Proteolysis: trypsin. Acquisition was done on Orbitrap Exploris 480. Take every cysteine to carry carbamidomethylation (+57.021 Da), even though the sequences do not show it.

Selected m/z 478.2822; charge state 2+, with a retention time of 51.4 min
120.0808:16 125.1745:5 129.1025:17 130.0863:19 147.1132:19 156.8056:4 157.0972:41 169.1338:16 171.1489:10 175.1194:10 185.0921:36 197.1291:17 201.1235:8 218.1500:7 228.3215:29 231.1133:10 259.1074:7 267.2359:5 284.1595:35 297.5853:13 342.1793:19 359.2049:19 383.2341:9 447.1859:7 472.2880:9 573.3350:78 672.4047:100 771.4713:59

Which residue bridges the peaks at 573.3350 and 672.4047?
Taking the difference yields 99.0697, in agreement with valine (V), residue mass 99.0684.

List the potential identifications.
SPVVTIPSR
Chance of being right: 99%
Next best: none

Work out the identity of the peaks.
a_2 = 157.0972, int. PV-CO = 169.1338, y_1 = 175.1194, b_2 = 185.0921, int. PV = 197.1291, int. VT = 201.1235, b_3 = 284.1595, y_3-NH3 = 342.1793, y_3 = 359.2049, b_4 = 383.2341, y_4 = 472.2880, y_5 = 573.3350, y_6 = 672.4047, y_7 = 771.4713

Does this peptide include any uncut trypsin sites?
None.